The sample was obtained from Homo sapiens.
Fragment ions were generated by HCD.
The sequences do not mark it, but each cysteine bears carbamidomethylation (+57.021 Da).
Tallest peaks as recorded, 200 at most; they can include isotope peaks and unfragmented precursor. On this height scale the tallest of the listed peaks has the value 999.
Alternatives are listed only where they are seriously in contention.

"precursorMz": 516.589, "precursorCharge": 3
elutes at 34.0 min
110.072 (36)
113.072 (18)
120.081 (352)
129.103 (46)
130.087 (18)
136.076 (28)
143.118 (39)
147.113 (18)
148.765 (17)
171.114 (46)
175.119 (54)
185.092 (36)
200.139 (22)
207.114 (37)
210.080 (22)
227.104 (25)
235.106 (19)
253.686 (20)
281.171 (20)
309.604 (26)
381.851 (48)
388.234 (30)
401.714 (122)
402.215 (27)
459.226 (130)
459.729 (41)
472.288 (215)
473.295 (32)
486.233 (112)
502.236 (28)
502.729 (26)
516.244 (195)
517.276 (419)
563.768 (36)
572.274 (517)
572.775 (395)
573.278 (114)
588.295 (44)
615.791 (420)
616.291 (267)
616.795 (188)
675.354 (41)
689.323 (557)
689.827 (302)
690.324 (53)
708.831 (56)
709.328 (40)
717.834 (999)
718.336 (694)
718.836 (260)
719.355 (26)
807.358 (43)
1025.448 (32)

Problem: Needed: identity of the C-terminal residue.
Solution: That is arginine (R).

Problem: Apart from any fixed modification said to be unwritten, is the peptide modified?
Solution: None to report.

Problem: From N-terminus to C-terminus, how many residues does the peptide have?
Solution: A total of 13 residues.

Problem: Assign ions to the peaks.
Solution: [(120.081, "imm. F"), (143.118, "a2"), (171.114, "b2"), (175.119, "y1"), (185.092, "int. SP"), (207.114, "int. FS-CO"), (227.104, "int. PE"), (235.106, "int. FS"), (388.234, "y3"), (401.714, "y6 2+"), (402.215, "y6 2+ isotope"), (459.226, "y7 2+"), (459.729, "y7 2+ isotope"), (563.768, "y9-NH3 2+"), (572.274, "y9 2+"), (572.775, "y9 2+ isotope"), (573.278, "y9 2+ 2nd isotope"), (615.791, "y10 2+"), (616.291, "y10 2+ isotope"), (616.795, "y10 2+ 2nd isotope"), (689.323, "y11 2+"), (689.827, "y11 2+ isotope"), (690.324, "y11 2+ 2nd isotope"), (708.831, "y12-H2O 2+"), (709.328, "y12-H2O 2+ isotope"), (717.834, "y12 2+"), (718.336, "y12 2+ isotope"), (718.836, "y12 2+ 2nd isotope")]

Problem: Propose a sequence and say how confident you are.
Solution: LGFSPEDREENVR
How sure: very high, 99%

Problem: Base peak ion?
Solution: m/z: 717.834 | Ion: y12 2+ | Description: the last 12 residues (GFSPEDREENVR), charge 2+

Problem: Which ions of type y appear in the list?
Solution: y1, y3, y6, y7, y9, y10, y11 and y12.

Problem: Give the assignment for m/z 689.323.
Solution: Assignment for m/z 689.323: y11 2+, i.e. the last 11 residues (FSPEDREENVR), charge 2+.